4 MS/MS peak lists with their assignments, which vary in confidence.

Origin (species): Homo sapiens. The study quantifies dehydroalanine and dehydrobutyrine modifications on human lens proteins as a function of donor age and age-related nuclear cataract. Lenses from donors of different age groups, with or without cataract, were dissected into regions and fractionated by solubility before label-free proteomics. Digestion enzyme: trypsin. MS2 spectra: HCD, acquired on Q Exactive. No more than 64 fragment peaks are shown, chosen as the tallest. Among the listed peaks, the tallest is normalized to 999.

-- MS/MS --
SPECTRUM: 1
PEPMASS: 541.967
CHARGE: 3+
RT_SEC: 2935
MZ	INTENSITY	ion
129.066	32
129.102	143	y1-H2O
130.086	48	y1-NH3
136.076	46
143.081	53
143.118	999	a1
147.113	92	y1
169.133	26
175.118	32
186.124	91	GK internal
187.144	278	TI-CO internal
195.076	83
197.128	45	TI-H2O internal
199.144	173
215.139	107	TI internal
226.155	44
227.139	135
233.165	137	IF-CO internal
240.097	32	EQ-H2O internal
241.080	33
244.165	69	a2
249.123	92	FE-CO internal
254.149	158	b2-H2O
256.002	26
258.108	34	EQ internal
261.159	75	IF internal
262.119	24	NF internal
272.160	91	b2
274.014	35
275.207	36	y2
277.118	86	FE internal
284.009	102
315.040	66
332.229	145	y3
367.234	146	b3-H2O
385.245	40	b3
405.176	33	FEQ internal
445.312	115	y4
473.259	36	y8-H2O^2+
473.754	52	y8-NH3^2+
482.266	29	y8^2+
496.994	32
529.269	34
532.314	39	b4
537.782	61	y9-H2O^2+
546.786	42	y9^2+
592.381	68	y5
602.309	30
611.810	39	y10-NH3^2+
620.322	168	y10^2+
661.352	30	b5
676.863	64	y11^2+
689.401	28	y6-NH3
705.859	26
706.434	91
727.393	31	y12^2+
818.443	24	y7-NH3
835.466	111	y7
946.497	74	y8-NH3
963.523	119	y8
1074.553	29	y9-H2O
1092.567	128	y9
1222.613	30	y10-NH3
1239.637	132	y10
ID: [Carbamidomethyl]-LTIFEQENFLGKK
Est. probability: 0.85

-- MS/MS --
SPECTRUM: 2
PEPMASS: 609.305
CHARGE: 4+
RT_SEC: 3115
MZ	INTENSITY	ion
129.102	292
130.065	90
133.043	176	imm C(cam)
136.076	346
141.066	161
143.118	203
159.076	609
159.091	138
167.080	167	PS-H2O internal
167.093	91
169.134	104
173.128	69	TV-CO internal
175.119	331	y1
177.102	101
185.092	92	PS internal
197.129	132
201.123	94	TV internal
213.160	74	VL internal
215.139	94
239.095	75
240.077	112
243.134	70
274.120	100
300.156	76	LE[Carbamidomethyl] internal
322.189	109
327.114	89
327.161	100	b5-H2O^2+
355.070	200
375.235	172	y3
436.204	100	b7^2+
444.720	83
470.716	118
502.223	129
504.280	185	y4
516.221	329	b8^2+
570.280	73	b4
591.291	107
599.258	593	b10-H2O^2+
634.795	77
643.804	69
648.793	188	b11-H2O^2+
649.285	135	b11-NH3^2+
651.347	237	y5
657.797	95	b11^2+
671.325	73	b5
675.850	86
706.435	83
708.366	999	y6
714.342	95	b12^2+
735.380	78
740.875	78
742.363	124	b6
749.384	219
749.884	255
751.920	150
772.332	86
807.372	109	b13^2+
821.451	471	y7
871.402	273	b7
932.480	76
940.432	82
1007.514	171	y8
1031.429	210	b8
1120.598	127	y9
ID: RHEFTAEC[Carbamidomethyl]PSVLE[Carbamidomethyl]LGFETVR
Est. probability: 0.90

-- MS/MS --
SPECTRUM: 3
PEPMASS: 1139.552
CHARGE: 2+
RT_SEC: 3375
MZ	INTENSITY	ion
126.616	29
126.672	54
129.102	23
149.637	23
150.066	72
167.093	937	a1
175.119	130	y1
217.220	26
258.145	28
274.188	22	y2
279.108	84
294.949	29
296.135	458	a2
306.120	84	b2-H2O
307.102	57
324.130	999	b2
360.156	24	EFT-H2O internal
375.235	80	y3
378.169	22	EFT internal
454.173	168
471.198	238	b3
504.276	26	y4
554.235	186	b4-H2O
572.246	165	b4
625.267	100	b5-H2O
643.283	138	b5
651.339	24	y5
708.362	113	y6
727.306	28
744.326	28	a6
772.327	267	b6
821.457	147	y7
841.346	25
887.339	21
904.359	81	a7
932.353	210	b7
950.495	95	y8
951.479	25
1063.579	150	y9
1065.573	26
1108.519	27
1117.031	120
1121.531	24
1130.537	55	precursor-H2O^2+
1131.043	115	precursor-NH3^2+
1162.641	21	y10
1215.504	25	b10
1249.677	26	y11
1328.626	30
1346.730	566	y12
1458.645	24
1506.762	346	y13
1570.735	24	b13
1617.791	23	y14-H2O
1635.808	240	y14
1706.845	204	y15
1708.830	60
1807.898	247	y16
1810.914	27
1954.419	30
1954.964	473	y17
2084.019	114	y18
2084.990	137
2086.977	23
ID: [Carbamidomethyl]-HEFTAEC[Carbamidomethyl]PSVLELGFETVR
Est. probability: 0.80
Runners-up: H[Carbamidomethyl]EFTAEC[Carbamidomethyl]PSVLELGFETVR (0.10)

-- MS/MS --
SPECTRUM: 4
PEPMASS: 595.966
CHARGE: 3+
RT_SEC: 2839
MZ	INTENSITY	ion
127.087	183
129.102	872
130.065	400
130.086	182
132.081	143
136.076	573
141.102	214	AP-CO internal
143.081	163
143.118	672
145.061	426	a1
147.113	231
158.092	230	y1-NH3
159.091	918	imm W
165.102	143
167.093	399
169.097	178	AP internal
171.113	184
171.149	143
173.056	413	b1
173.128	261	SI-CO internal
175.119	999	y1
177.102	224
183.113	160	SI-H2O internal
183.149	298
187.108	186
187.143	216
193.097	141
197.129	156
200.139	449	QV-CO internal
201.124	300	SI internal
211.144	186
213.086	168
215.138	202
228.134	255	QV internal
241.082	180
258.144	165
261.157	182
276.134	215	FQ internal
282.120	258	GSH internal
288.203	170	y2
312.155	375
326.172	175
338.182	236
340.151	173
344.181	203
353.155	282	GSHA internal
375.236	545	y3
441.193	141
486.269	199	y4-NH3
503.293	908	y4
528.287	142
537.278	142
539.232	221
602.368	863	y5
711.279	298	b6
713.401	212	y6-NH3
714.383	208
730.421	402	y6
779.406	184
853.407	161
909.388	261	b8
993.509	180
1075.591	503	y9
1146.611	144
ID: [Carbamyl]-EWGSHAPTFQVQSIR
Est. probability: 0.90